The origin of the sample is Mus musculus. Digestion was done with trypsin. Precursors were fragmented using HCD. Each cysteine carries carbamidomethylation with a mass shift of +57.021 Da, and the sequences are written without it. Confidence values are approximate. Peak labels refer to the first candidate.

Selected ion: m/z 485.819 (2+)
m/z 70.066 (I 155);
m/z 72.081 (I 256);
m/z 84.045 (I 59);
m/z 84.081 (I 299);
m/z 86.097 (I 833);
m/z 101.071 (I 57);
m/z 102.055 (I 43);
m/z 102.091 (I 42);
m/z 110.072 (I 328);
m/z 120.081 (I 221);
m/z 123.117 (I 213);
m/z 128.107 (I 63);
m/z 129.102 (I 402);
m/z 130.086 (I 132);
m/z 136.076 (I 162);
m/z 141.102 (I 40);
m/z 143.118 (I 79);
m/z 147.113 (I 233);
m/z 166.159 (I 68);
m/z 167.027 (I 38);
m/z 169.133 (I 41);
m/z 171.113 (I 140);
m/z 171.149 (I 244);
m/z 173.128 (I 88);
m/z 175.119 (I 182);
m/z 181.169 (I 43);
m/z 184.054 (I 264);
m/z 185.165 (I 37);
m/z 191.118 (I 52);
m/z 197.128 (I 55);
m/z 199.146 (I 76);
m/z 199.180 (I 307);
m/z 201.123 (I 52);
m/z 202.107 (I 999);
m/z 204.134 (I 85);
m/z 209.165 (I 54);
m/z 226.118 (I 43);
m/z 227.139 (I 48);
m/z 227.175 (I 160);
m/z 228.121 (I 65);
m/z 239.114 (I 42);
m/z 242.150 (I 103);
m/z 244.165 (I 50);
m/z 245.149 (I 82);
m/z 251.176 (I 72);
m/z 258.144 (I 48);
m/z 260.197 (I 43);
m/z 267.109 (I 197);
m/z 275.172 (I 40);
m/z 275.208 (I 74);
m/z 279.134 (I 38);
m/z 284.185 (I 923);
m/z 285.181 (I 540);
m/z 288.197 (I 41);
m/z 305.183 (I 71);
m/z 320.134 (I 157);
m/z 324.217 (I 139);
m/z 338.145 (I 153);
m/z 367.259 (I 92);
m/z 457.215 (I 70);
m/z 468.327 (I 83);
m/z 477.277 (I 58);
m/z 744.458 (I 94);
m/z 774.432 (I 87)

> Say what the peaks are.
147.113 y1, 275.208 y2, 744.458 y6, 227.175 b2, 129.102 y1-H2O, 130.086 y1-NH3, 209.165 b2-H2O, 199.180 a2, 84.045 imm(Q-NH3), 84.081 imm(K-NH3), 86.097 imm(L/I), 101.071 imm(Q)

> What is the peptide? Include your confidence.
* LIIQLDKK (probable, 85%)
* LLLEKNLK (outside chance, 10%)

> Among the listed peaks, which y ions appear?
y1, y2 and y6.

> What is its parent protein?
Sodium-dependent phosphate transport protein 2B (Slc34a2, Q9DBP0), residues 274 to 281.

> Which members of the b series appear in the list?
b2.

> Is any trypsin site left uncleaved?
1, on the C-terminal side of K7.